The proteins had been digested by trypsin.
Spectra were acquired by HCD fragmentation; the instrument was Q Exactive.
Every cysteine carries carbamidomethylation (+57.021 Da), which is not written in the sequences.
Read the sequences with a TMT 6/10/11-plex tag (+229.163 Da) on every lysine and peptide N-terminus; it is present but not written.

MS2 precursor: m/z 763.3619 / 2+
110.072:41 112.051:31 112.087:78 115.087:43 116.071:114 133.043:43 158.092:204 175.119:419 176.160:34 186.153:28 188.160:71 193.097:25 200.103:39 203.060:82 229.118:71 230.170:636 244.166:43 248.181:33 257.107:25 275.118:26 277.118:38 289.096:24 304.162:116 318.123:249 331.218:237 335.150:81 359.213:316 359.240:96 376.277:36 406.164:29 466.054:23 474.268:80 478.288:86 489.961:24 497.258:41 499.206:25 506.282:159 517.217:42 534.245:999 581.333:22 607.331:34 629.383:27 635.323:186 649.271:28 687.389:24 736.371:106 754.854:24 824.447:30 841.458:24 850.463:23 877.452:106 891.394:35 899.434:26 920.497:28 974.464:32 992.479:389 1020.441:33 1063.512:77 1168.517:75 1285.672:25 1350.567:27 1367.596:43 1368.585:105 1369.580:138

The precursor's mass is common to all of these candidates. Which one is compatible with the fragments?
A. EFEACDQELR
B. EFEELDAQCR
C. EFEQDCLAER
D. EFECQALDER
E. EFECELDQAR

B

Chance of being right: 99%
Peak assignments:
mz,ion
112.087,R-NH3 immonium
133.043,C(cam) immonium
158.092,y1-NH3
175.119,y1
200.103,AQ internal
229.118,LD internal
230.170,whole tag
277.118,FE internal
289.096,QC internal
318.123,y2-NH3
331.218,a1
335.150,y2
359.213,b1
406.164,FEE internal
478.288,a2
506.282,b2
517.217,y4-NH3
534.245,y4
607.331,a3
635.323,b3
649.271,y5
754.854,precursor-NH3++
877.452,b5
891.394,y7
974.464,b6-H2O
992.479,b6
1020.441,y8
1063.512,b7